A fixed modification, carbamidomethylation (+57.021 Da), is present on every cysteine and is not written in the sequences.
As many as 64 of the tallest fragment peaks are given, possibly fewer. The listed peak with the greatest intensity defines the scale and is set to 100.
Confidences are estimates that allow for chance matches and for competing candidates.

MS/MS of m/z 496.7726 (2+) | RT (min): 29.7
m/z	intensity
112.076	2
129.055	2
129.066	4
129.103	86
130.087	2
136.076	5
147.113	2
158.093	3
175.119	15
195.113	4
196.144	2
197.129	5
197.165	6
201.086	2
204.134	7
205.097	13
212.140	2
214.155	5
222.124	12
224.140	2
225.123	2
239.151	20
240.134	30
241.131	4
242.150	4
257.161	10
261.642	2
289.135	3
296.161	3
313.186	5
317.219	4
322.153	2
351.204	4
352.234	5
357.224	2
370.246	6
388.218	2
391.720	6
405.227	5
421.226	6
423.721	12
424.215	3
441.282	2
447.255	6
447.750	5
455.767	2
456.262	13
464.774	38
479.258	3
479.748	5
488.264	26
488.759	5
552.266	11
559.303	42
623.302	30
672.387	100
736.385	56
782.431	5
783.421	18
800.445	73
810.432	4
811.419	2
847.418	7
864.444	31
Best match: KQLAM[Oxidation]VMR (confidence 75%); alternatively KQLAMVM[Oxidation]R (confidence 25%)
Positional isomers that this scan does not fully resolve.
Protein match: Glia-derived nexin (SERPINE2, P07093)
Peak labels (best match):
175.119,y1
405.227,y3
552.266,y4
623.302,y5
736.385,y6
864.444,y7
257.161,b2
370.246,b3
441.282,b4
158.093,y1-17
289.135,y2-17
559.303,y5-64
672.387,y6-64
800.445,y7-64
847.418,y7-17
424.215,y7-17^2
239.151,b2-18
240.134,b2-17
352.234,b3-18
212.140,b4-18^2
464.774,precursor-64^2
488.264,precursor-17^2
313.186,internal QLA

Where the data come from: The sample is from Homo sapiens. The proteins had been digested by trypsin. Peptide fragmentation: HCD.